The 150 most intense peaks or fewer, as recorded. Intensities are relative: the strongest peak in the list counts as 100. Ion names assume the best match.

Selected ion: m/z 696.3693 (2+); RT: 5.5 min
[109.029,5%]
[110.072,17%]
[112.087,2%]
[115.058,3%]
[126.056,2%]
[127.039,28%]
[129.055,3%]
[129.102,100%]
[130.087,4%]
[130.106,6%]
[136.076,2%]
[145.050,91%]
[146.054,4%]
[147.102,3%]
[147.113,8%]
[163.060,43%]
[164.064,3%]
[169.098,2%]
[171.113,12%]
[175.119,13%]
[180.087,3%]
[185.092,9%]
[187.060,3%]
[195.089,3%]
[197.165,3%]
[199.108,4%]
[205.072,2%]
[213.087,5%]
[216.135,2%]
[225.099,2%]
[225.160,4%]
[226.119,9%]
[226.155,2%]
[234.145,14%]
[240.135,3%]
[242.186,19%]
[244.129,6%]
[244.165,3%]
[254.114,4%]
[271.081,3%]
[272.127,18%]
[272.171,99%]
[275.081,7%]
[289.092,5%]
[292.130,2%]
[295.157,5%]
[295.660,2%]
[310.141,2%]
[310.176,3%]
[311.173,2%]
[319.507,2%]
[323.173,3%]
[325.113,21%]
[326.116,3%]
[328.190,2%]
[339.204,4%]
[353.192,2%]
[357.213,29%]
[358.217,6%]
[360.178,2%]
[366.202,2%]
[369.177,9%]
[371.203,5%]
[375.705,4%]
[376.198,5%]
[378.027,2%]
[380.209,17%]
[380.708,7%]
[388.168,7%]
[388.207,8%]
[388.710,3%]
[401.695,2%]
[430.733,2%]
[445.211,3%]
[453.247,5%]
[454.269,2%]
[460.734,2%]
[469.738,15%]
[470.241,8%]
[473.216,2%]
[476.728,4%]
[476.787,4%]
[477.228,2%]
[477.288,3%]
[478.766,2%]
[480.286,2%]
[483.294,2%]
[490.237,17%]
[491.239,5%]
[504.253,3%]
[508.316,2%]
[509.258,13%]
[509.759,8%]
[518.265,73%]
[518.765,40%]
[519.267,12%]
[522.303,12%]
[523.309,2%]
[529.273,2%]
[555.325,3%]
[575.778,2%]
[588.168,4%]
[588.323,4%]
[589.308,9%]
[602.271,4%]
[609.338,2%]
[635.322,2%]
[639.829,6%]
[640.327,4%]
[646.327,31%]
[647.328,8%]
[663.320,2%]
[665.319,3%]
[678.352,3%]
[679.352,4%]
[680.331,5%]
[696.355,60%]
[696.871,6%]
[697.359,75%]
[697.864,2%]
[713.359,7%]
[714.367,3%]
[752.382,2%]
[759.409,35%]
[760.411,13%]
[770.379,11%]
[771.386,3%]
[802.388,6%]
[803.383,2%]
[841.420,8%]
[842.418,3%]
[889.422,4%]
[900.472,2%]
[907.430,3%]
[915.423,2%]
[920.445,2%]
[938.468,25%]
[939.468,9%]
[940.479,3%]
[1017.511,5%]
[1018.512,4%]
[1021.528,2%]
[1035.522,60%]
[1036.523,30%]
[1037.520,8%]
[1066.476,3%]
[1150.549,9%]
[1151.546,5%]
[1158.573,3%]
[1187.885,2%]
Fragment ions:
mz,ion
147.113,y1
234.145,y2
371.203,y3
529.273,y5
713.359,y7
770.379,y8
841.420,y9
938.468,y10
469.738,y10²⁺
1035.522,y11
518.265,y11²⁺
1150.549,y12
575.778,y12²⁺
639.829,y13²⁺
242.186,b2
357.213,b3
454.269,b4
1021.528,b11
129.102,y1-H2O
130.087,y1-NH3
216.135,y2-H2O
353.192,y3-H2O
460.734,y10-H2O²⁺
1017.511,y11-H2O
509.258,y11-H2O²⁺
225.160,b2-NH3
339.204,b3-H2O
759.409,b8-NH3
380.209,b8-NH3²⁺
226.119,int PAG
310.141,int DPP
323.173,int PPAG
110.072,immonium H
130.106,y1-H2O M+1
358.217,b3 M+1
380.708,b8-NH3²⁺ M+1
470.241,y10²⁺ M+1
509.759,y11-H2O²⁺ M+1
518.765,y11²⁺ M+1
519.267,y11²⁺ M+2
640.327,y13²⁺ M+1
714.367,y7 M+1
760.411,b8-NH3 M+1
771.386,y8 M+1
842.418,y9 M+1
939.468,y10 M+1
940.479,y10 M+2
1018.512,y11-H2O M+1
1036.523,y11 M+1
1037.520,y11 M+2
1151.546,y12 M+1
Possible peptides:
1) IKDPPAGPSSAHSK (0.99)
Molecular formula: C60H98N18O20; Intensity explained: 46%; Cleavages seen: 11 of 13; Protein: Uncharacterized protein (CHLRE_05g241900v5, A0A2K3DSJ4); Location: 257-270; Residues whose order the peaks leave open: P8-S9, S10-A11

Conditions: Derived from Chlamydomonas reinhardtii. Sample details: strain: 21gr (CC-1690, mt+); genotype: wild type; material: cilia. The enzyme used for digestion was trypsin. For these measurements the instrument was Q Exactive HF and fragmentation was done by HCD.